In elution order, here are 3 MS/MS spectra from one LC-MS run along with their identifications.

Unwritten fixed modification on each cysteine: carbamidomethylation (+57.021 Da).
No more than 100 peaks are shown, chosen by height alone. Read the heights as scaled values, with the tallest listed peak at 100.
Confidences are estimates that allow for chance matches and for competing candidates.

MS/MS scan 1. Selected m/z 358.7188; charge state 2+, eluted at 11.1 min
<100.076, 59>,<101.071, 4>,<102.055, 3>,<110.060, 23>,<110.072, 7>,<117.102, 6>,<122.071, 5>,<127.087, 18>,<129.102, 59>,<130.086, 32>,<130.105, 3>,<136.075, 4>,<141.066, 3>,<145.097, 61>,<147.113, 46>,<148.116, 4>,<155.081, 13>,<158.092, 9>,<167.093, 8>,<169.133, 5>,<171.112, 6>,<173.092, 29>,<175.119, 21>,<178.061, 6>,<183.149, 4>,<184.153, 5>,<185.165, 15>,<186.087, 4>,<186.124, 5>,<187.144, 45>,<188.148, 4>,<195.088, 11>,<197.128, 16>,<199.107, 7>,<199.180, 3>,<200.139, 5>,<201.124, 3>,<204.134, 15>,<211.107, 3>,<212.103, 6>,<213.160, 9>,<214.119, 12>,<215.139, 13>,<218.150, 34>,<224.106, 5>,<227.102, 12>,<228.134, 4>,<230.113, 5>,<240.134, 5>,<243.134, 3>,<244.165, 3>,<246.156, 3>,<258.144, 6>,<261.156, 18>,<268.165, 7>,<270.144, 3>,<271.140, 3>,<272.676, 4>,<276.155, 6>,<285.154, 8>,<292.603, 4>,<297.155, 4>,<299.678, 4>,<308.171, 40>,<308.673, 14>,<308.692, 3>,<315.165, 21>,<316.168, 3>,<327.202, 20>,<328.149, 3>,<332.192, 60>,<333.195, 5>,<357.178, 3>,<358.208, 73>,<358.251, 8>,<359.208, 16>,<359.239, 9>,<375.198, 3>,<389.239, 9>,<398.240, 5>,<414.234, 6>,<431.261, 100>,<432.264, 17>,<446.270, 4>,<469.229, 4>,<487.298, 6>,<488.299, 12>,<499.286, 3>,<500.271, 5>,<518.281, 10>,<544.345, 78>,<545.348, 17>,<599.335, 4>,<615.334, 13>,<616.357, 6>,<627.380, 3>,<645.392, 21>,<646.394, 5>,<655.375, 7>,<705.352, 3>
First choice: ATIVNAK, 95%
Precursor mass error: +0.3 ppm | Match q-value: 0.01 | Residues whose order the peaks leave open: none
Assignments:
129.102,y(1)-H2O
130.086,y(1)-NH3
130.105,y(1)-H2O isotope
145.097,a(2)
147.113,y(1)
148.116,y(1) isotope
155.081,b(2)-H2O
158.092,internal NA-CO
173.092,b(2)
185.165,internal IV-CO
186.087,internal NA
186.124,internal VN-CO
187.144,internal TI-CO
188.148,internal TI-CO isotope
197.128,internal TI-H2O
200.139,y(2)-H2O
201.124,y(2)-NH3
213.160,internal IV
214.119,internal VN
215.139,internal TI
218.150,y(2)
268.165,b(3)-H2O
272.676,y(5)++
285.154,internal VNA
315.165,y(3)-NH3
316.168,y(3)-NH3 isotope
327.202,internal IVN
332.192,y(3)
333.195,y(3) isotope
398.240,internal IVNA
414.234,y(4)-NH3
431.261,y(4)
432.264,y(4) isotope
499.286,b(5)
544.345,y(5)
545.348,y(5) isotope
627.380,y(6)-H2O
645.392,y(6)
646.394,y(6) isotope

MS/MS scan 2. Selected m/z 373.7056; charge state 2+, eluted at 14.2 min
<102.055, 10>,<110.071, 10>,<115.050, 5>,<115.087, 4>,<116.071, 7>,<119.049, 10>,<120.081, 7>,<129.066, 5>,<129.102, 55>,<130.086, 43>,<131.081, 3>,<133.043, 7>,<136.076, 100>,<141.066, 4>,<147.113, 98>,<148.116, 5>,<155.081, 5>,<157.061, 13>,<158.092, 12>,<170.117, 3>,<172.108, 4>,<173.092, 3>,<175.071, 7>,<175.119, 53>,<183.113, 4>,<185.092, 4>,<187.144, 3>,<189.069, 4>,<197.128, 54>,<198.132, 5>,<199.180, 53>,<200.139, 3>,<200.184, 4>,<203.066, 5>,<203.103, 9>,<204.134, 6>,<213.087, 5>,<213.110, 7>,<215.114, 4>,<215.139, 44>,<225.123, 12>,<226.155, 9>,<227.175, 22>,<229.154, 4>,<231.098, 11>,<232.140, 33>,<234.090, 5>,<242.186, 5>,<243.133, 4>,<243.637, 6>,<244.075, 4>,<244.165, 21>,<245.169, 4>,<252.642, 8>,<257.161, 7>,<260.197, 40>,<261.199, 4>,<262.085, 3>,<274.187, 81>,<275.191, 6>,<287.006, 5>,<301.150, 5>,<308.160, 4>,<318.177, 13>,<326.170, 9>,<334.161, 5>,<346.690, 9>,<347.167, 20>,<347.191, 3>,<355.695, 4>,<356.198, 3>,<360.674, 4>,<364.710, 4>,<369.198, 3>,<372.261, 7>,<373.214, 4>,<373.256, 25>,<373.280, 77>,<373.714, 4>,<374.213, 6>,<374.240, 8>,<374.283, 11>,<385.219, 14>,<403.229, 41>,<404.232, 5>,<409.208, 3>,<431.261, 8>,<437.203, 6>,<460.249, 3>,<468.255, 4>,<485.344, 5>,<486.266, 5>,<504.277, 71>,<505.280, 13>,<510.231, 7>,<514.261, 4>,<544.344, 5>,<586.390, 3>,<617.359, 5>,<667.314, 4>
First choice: SDLINGK, 90%
Precursor mass error: -0.5 ppm | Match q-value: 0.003 | Residues whose order the peaks leave open: S1-D2
Assignments:
129.102,y(1)-H2O
130.086,y(1)-NH3
147.113,y(1)
148.116,y(1) isotope
175.071,a(2)
203.066,b(2)
204.134,y(2)
301.150,y(3)-NH3
318.177,y(3)
431.261,y(4)
544.344,y(5)

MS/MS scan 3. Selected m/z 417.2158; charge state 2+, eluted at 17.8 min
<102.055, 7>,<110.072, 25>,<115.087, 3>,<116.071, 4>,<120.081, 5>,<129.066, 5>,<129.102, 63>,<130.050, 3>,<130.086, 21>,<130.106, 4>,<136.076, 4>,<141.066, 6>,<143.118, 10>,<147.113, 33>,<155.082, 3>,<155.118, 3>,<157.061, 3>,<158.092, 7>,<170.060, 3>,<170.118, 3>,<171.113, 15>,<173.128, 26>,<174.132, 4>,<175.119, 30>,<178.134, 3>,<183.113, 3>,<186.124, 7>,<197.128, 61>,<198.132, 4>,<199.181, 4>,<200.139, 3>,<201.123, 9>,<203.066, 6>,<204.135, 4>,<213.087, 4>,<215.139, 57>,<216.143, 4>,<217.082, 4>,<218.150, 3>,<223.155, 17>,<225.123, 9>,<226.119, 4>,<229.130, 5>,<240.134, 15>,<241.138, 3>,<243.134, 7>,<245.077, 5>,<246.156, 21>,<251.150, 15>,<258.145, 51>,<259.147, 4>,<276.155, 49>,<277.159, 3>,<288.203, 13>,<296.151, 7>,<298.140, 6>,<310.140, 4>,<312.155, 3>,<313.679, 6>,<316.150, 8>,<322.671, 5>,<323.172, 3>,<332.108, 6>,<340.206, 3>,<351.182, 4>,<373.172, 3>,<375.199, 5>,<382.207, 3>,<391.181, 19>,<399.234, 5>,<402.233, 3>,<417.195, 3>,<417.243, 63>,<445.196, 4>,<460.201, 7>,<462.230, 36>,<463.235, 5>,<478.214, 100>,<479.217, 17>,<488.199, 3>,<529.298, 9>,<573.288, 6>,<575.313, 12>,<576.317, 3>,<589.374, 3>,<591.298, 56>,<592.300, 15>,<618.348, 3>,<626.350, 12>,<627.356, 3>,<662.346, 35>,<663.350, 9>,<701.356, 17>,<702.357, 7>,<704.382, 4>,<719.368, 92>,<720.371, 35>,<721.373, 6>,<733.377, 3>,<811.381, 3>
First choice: ELLSDEK, 98%
Precursor mass error: -0.9 ppm | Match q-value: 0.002 | Residues whose order the peaks leave open: none
Assignments:
102.055,a(1)
129.102,y(1)-H2O
130.086,y(1)-NH3
130.106,y(1)-H2O isotope
147.113,y(1)
215.139,a(2)
216.143,a(2) isotope
225.123,b(2)-H2O
243.134,b(2)
258.145,y(2)-H2O
259.147,y(2)-H2O isotope
276.155,y(2)
277.159,y(2) isotope
296.151,y(5)++
298.140,internal LSD-H2O
316.150,internal LSD
332.108,internal SDE
373.172,y(3)-H2O
391.181,y(3)
445.196,internal LSDE
460.201,y(4)-H2O
478.214,y(4)
479.217,y(4) isotope
573.288,y(5)-H2O
591.298,y(5)
592.300,y(5) isotope
704.382,y(6)
Probably co-isolated: IGSLSEAR, charge 2, m/z 416.73; its peaks: b(2) 171.113, y(1) 175.119, y(2) 246.156, y(3) 375.199, y(4) 462.230, y(5) 575.313, y(6) 662.346, y(7) 719.368

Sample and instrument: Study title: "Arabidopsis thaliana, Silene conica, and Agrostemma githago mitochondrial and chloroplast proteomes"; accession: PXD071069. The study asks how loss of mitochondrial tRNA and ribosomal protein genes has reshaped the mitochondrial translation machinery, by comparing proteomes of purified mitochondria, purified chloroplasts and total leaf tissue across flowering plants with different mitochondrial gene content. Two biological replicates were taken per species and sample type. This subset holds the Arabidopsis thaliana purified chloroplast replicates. Percoll-gradient chloroplasts from rosette leaves; lysis with PreOmics iST buffer, S-trap trypsin digestion; nanoLC (EASY-nLC 1200, Aurora 25 cm C18, 160 min gradient) on Q Exactive HF, positive ESI, data-dependent top-12 MS/MS; label-free quantification. Conditions of this sample: organism: Arabidopsis thaliana; strain: Col-0; material: purified chloroplasts from rosette leaves; time: about 9 weeks after sowing; medium: potting mix, short day (10 h light); extract: PreOmics iST lysis, S-trap tryptic digest. The protease here was trypsin. MS/MS on Q Exactive HF, fragmentation by HCD.